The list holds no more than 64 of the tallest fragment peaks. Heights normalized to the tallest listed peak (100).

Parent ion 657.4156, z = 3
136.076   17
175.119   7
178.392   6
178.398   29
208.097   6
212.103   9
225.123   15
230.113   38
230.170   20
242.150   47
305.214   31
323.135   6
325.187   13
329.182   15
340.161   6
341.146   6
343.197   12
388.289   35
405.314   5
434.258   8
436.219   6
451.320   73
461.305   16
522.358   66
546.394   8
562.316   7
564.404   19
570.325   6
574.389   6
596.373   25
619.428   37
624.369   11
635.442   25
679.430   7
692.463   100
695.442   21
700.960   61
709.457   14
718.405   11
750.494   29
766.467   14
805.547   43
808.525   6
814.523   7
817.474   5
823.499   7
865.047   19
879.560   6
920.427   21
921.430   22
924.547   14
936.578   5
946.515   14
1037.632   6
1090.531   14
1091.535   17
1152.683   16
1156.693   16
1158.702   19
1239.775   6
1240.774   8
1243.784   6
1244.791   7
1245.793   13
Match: LQTQVYK(tmtpro)LGLAK(tmtpro)
Posterior probability: 0.99
Modifications: a TMTpro tag on K7 and a TMTpro tag on K12 | Precursor error: +1.4 ppm | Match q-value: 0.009 | Precursor neutral mass: 1969.225 Da | Order not shown by the fragments: L1-Q2
Peak identities: {"y4": 692.463, "y1": 451.320, "y2": 522.358, "y7 2+": 700.960, "b2": 242.150, "y5": 805.547, "int QT": 230.113, "y6 2+": 619.428, "intact tag": 305.214, "y8 2+": 750.494, "y3": 635.442, "int YK(tmtpro)": 596.373, "int VYK(tmtpro)": 695.442, "y10 2+": 865.047, "immonium Y": 136.076, "int TQV": 329.182, "b2-NH3": 225.123, "int YK(tmtpro)L": 709.457, "b3-H2O": 325.187, "b3": 343.197, "int QT-H2O": 212.103, "int K(tmtpro)L": 546.394, "int QVYK(tmtpro)": 823.499, "y9 2+": 814.523, "b5": 570.325, "int VYK(tmtpro)L": 808.525}

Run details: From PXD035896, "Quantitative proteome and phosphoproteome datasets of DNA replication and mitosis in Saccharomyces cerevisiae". The sample under study is from Saccharomyces cerevisiae. Conditions of this sample: strain: W303; material: cells; genotype: wild type; medium: YEPD (yeast extract, peptone, glucose); method: TMT isobaric labelling. The proteins had been digested by trypsin. MS2 fragmentation method: HCD.